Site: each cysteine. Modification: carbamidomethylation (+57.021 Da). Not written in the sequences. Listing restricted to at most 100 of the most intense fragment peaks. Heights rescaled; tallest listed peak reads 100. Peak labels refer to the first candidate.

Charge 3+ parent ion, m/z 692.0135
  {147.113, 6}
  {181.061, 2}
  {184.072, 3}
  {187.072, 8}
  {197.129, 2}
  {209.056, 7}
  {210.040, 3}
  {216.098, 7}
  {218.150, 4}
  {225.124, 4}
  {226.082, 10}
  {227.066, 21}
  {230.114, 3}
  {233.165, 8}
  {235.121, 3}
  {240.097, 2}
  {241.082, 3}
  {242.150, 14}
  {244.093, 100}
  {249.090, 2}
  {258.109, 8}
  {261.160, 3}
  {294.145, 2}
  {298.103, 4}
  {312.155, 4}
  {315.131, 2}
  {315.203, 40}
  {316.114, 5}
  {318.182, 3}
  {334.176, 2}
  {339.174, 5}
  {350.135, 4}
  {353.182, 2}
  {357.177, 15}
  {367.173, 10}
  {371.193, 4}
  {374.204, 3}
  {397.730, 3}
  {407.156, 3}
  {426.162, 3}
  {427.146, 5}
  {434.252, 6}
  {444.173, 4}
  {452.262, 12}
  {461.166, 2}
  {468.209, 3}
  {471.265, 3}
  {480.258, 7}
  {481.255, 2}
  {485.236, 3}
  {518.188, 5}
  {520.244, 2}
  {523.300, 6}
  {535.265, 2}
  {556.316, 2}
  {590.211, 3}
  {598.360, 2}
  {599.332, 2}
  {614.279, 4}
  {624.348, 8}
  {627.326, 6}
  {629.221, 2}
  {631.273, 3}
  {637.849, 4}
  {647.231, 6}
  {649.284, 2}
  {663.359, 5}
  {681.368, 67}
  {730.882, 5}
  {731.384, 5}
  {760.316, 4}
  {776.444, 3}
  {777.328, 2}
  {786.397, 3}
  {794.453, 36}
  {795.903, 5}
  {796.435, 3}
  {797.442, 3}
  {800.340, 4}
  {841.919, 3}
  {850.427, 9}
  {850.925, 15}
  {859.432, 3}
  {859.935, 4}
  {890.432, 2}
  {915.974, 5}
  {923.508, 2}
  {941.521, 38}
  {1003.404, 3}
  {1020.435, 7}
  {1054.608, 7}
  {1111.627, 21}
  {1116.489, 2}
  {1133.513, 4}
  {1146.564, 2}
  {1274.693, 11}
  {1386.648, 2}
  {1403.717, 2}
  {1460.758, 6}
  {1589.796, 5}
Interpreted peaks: 147.113 = y1, 218.150 = y2, 315.203 = y3, 452.262 = y4, 523.300 = y5, 624.348 = y6, 681.368 = y7, 794.453 = y8, 397.730 = y8²⁺, 941.521 = y9, 471.265 = y9²⁺, 1054.608 = y10, 1111.627 = y11, 556.316 = y11²⁺, 1274.693 = y12, 637.849 = y12²⁺, 1460.758 = y14, 730.882 = y14²⁺, 1589.796 = y15, 859.432 = y16²⁺, 915.974 = y17²⁺, 244.093 = b2, 357.177 = b3, 485.236 = b4, 614.279 = b5, 800.340 = b7, 1020.435 = b9, 1133.513 = b10, 434.252 = y4-H2O, 663.359 = y7-H2O, 776.444 = y8-H2O, 923.508 = y9-H2O, 786.397 = y15-H2O²⁺, 850.427 = y16-H2O²⁺, 850.925 = y16-NH3²⁺, 226.082 = b2-H2O, 227.066 = b2-NH3, 468.209 = b4-NH3, 1003.404 = b9-NH3, 1116.489 = b10-NH3, 216.098 = a2, 187.072 = EG internal, 230.114 = GTA internal, 233.165 = LF-CO internal, 235.121 = HP internal, 240.097 = QE-H2O internal, 242.150 = QL internal, 258.109 = QE internal, 261.160 = LF internal, 298.103 = EGE-H2O internal, 315.131 = QEG internal, 316.114 = EGE internal, 318.182 = GLF internal, 334.176 = YGL internal, 350.135 = GEY internal, 353.182 = LQE-H2O internal, 367.173 = GTAH internal, 371.193 = LQE internal, 407.156 = GEYG internal, 444.173 = QEGE internal, 731.384 = y14²⁺ iso1, 859.935 = y16²⁺ iso1
Peptide: DQLQEGEYGLFLGTAHPAK (confidence 0.99)
Modified residues: none | Formula: C93H140N24O30 | Calculated mass: 2073.0167 Da | Precursor error: +0.9 ppm | Backbone bonds with an ion: 16 of 18 | Observed mass: 2073.019 Da | Order not shown by the fragments: D1-Q2, G6-E7

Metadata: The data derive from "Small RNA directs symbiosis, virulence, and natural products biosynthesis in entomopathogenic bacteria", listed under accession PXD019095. The biological source of the sample is Photorhabdus laumondii. The sample was digested using trypsin. The instrument in this experiment was Q Exactive.